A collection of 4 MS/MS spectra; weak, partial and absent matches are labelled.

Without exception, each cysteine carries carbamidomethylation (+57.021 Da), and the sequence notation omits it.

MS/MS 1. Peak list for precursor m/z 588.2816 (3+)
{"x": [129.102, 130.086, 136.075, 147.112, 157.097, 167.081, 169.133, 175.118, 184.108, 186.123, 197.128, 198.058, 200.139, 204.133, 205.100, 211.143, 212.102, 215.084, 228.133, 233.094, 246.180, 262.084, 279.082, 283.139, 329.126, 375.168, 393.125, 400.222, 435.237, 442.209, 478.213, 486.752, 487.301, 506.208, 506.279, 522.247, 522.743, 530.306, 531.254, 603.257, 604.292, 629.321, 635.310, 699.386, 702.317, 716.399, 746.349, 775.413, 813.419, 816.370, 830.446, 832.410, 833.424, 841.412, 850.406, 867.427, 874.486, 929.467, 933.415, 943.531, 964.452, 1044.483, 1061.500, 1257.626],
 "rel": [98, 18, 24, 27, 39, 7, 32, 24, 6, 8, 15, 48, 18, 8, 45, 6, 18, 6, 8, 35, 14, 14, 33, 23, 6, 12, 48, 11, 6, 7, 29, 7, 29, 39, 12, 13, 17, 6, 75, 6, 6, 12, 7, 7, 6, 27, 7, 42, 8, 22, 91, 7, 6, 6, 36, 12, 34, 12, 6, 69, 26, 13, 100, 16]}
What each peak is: 1061.500 = y9 | 129.102 = y1-H2O | 531.254 = y9^2 | 393.125 = b3 | 506.208 = b4 | 850.406 = y7 | 279.082 = b2 | 478.213 = a4 | 147.112 = y1 | 964.452 = y8 | 130.086 = y1-NH3 | 522.743 = y9-NH3^2 | 1257.626 = y11 | 522.247 = y9-H2O^2 | 1044.483 = y9-NH3 | 506.279 = y4 | 629.321 = y11^2 | 746.349 = y6-NH3 | 635.310 = y5 | 442.209 = b4-CH4SO | 215.084 = b2-CH4SO | 603.257 = b5 | 435.237 = y3 | 329.126 = b3-CH4SO
Proposed peptide: M(+15.99)MNIPVPNSQEACKK [likely] / MM(+15.99)NIPVPNSQEACKK [long shot]
The fragments leave the site open.

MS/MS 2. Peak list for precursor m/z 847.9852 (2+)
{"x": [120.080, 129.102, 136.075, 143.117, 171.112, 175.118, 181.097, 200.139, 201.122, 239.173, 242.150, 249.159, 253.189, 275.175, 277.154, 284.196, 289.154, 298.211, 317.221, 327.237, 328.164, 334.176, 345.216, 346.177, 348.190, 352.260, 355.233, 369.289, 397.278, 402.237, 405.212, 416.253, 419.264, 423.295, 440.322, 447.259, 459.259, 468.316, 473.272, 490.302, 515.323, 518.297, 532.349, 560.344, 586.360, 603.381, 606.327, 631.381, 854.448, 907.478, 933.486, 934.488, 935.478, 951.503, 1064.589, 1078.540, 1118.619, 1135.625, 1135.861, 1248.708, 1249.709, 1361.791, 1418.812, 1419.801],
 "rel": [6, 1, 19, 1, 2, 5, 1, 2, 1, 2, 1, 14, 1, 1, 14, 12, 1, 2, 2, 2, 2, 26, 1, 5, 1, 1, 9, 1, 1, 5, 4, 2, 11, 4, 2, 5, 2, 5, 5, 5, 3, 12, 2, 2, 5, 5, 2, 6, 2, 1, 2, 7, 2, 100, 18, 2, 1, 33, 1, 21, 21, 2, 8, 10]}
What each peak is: 951.503 = y8 | 1135.625 = y10 | 334.176 = b3 | 1249.709 = y11 13C | 1248.708 = y11 | 136.075 = imm Y | 1064.589 = y9 | 249.159 = a2 | 277.154 = b2 | 284.196 = LGL internal | 419.264 = a4 | 355.233 = GLLA internal | 1418.812 = y13 | 631.381 = b6 | 120.080 = imm F | 603.381 = a6 | 447.259 = b4 | 346.177 = PTF internal | 175.118 = y1 | 171.112 = LG internal | 532.349 = a5 | 298.211 = LLA internal | 854.448 = y7 | 933.486 = y8-H2O | 328.164 = PTF-H2O internal | 459.259 = IPTF internal | 1361.791 = y12 | 560.344 = b5 | 606.327 = PTFLF internal | 143.117 = LG-CO internal | 397.278 = LGLL internal
Proposed peptide: YLGLLAIPTFLFGNR [near certain]
Mods: none
Order not fixed by the main ion series: Y1-L2, T9-N14

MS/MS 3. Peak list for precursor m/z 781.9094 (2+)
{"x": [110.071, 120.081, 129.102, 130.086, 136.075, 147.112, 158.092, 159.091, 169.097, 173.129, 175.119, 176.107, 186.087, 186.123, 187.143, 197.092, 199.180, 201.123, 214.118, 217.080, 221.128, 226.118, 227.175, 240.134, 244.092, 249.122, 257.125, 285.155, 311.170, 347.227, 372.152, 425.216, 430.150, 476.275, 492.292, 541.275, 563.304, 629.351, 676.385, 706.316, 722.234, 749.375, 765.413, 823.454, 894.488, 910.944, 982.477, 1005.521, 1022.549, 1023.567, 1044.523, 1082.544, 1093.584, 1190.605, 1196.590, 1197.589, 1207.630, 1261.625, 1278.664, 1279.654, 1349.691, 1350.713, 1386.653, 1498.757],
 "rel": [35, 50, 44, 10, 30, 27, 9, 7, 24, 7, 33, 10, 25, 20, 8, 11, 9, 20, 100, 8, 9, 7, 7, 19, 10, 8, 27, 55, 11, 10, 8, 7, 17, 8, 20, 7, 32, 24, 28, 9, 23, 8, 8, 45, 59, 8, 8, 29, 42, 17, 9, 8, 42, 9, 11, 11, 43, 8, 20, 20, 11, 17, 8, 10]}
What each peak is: 214.118 = b2 | 894.488 = y8 | 285.155 = b3 | 120.081 = imm F | 823.454 = y7 | 129.102 = y1-H2O | 1207.630 = y11 | 1093.584 = y10 | 1022.549 = y9 | 563.304 = y5 | 1005.521 = y9-NH3 | 676.385 = y6 | 257.125 = NAA internal | 147.112 = y1 | 186.087 = NA internal | 186.123 = a2 | 1278.664 = y12 | 201.123 = LS internal | 197.092 = b2-NH3 | 1349.691 = y13 | 347.227 = y3 | 130.086 = y1-NH3 | 158.092 = NA-CO internal | 1190.605 = y11-NH3 | 476.275 = y4 | 217.080 = SE internal | 541.275 = b6 | 173.129 = LS-CO internal
Proposed peptide: VNAANAQAFLSESIK [near certain]
Mods: none
Order not fixed by the main ion series: V1-N2, S13-I14

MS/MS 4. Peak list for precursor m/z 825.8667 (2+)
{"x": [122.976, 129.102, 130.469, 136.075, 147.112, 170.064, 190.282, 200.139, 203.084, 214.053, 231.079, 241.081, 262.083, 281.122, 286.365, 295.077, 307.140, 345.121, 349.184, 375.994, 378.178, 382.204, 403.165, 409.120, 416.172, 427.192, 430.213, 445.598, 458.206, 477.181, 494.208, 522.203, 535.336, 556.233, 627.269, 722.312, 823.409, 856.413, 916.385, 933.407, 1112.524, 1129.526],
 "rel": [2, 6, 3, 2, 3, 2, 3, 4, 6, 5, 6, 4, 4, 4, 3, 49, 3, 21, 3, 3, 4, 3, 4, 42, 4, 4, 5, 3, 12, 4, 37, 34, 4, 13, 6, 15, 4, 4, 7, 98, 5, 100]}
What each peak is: 1129.526 = y10 | 933.407 = y8 | 295.077 = b2 | 409.120 = b3 | 494.208 = a4 | 522.203 = b4 | 345.121 = b3-CH4SO | 722.312 = y6 | 556.233 = PNSQE internal | 458.206 = y8-H2O^2 | 916.385 = y8-NH3 | 231.079 = b2-CH4SO | 129.102 = y1-H2O | 627.269 = PNSQEA internal | 427.192 = PNSQ internal | 378.178 = y3 | 262.083 = M(+15.99)N internal | 307.140 = y2 | 147.112 = y1
Proposed peptide: M(+15.99)M(+15.99)NIPVPNSQEACK [near certain]
Mods: oxidation on M1 and oxidation on M2
Order not fixed by the main ion series: P5-V6, P7-N8, S9-E11

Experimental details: Origin (species): Mytilus edulis. The study tests how isolated mitochondria of the blue mussel respond to acute hypoxia-reoxygenation stress (10 min anoxia then 15 min reoxygenation) compared with normoxic controls. Enriched mitochondrial phosphoproteins were analysed by label-free LC-MS/MS in five biological replicates per condition. The enzyme used for digestion was trypsin. Data were collected on Q Exactive.